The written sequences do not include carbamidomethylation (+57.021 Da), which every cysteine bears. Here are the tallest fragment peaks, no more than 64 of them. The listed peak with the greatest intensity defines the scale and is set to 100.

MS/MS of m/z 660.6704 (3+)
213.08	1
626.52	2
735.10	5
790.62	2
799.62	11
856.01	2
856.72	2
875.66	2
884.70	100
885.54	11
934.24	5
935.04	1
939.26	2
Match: LVGLESTIDEIFDHTYK (90%)
Modified residues: none; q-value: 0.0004; From protein: Pyruvate dehydrogenase E1 component subunit alpha (pdhA, Q601D7); Location: 337-353; Protein's organism: Mesomycoplasma hyopneumoniae
Peak identities:
b2	213.08
y12++	735.10
y13-H2O++	790.62
y13++	799.62
y15-H2O++	875.66
y15++	884.70
y16++	934.24

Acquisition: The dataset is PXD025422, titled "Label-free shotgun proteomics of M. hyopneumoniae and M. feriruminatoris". Organisms in this study: Mesomycoplasma hyopneumoniae 232 and Mycoplasma feriruminatoris. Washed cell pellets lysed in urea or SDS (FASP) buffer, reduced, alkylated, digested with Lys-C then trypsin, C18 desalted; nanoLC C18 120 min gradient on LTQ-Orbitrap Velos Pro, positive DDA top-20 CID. Conditions of this sample: strain: 232; material: cells; medium: Hayflick medium without glucose with 0.5% sodium pyruvate; time: 48 h growth. Protease: trypsin. The fragmentation method was CID, and the measurements were made on LTQ Orbitrap Velos. Fragment m/z values are accurate only to about 0.5.